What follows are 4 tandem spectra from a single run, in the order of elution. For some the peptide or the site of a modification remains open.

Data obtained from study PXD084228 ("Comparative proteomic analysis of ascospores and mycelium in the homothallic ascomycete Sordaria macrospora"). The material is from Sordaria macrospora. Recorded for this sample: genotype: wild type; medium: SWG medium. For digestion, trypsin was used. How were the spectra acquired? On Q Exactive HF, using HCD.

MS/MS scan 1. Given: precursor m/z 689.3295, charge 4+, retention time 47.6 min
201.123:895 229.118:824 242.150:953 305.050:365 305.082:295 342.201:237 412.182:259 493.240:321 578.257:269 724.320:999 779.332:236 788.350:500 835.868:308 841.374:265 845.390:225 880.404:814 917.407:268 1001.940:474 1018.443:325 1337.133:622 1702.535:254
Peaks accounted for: -
Top hit: unassigned

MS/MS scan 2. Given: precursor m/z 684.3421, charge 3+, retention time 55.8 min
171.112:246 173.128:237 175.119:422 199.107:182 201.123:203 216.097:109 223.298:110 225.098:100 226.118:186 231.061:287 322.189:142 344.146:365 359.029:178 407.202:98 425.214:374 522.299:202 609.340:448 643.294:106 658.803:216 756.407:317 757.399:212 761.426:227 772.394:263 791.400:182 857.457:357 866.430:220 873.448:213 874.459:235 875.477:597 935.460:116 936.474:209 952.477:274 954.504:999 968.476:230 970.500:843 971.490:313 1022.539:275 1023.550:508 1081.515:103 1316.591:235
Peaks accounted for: -
Top hit: no reliable match

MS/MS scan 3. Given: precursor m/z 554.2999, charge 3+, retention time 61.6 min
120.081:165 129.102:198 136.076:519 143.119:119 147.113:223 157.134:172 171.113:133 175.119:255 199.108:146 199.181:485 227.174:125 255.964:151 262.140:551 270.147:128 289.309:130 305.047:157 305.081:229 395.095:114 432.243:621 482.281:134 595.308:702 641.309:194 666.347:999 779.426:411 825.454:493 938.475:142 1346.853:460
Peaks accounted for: -
Top hit: none found

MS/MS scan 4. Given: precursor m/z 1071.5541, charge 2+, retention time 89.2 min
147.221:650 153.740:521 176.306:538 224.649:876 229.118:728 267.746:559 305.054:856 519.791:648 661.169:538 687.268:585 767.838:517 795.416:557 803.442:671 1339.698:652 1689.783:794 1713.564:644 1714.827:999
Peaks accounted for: -
Top hit: unassigned